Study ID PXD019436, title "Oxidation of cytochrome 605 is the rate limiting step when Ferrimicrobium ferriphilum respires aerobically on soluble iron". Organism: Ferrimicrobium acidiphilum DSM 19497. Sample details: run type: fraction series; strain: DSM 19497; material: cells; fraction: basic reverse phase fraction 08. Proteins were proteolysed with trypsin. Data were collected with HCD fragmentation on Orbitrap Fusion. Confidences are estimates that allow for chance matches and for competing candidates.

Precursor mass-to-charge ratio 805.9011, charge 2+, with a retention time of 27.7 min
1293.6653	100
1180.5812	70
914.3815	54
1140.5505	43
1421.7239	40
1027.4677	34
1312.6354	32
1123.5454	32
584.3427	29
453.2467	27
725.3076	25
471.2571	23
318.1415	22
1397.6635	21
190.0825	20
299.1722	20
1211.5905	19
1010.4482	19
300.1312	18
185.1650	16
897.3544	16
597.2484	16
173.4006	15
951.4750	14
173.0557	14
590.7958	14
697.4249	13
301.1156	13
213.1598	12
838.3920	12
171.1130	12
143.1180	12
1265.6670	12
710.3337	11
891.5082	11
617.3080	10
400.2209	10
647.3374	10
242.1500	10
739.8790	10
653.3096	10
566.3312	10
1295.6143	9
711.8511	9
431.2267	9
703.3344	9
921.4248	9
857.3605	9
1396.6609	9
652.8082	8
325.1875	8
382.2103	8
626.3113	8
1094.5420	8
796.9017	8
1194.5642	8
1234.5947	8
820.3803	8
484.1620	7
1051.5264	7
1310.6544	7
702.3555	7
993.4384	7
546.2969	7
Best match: AVQTALIGHC[Carbamidomethyl]ELQGN
Match probability: 99%
Molecular formula: C67H111N21O23S
Theoretical neutral mass: 1609.7882 Da
Cleavages seen: 12 of 14
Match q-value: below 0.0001
Source protein: Phage tail sheath protein (FEAC_28460, A0A0D8FR14)
Fragment ions: 190.0825 -> y2, 318.1415 -> y3, 431.2267 -> y4, 857.3605 -> y7, 914.3815 -> y8, 1027.4677 -> y9, 1140.5505 -> y10, 1211.5905 -> y11, 1312.6354 -> y12, 171.1130 -> b2, 299.1722 -> b3, 400.2209 -> b4, 471.2571 -> b5, 584.3427 -> b6, 697.4249 -> b7, 891.5082 -> b9, 1180.5812 -> b11, 590.7958 -> b11²⁺, 1293.6653 -> b12, 647.3374 -> b12²⁺, 1421.7239 -> b13, 739.8790 -> b14²⁺, 173.0557 -> y2-NH3, 300.1312 -> y3-H2O, 301.1156 -> y3-NH3, 897.3544 -> y8-NH3, 1010.4482 -> y9-NH3, 1194.5642 -> y11-NH3, 1295.6143 -> y12-NH3, 711.8511 -> y13-H2O²⁺, 382.2103 -> b4-H2O, 453.2467 -> b5-H2O, 566.3312 -> b6-H2O, 702.3555 -> b13-H2O²⁺, 143.1180 -> a2, 1265.6670 -> a12, 796.9017 -> precursor-H2O²⁺, 242.1500 -> int. LQ, 484.1620 -> int. GHC[Carbamidomethyl]E